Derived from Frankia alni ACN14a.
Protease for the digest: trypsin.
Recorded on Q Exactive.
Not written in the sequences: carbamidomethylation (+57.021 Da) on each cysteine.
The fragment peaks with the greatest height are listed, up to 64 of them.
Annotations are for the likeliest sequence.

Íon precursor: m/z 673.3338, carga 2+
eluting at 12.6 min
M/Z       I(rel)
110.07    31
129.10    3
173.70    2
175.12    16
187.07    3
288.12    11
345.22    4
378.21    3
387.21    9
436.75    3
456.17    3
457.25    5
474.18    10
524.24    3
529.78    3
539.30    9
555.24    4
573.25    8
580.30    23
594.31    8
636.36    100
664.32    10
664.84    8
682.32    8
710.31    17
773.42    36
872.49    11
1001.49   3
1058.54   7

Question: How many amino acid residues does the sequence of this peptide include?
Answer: Its length is 13 residues.

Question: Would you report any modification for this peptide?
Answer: No, none.

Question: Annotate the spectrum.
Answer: [(175.12, "y1+ +R"), (345.22, "y3+ +GL"), (539.30, "y5+ +GH"), (636.36, "y6+ +P"), (773.42, "y7+ +H"), (387.21, "y7++"), (872.49, "y8+ +V"), (436.75, "y8++"), (1058.54, "y10+ +GE"), (529.78, "y10++"), (580.30, "y11++ +T"), (187.07, "b2+ +AD"), (288.12, "b3+ +T"), (474.18, "b5+ +GE"), (573.25, "b6+ +V"), (710.31, "b7+ +H"), (456.17, "b5-H2O+"), (555.24, "b6-H2O+"), (682.32, "a7+"), (664.32, "prec-H2O++"), (110.07, "immonium H")]

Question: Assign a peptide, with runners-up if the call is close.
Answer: ADTGEVHPGHGLR (confidence 99%)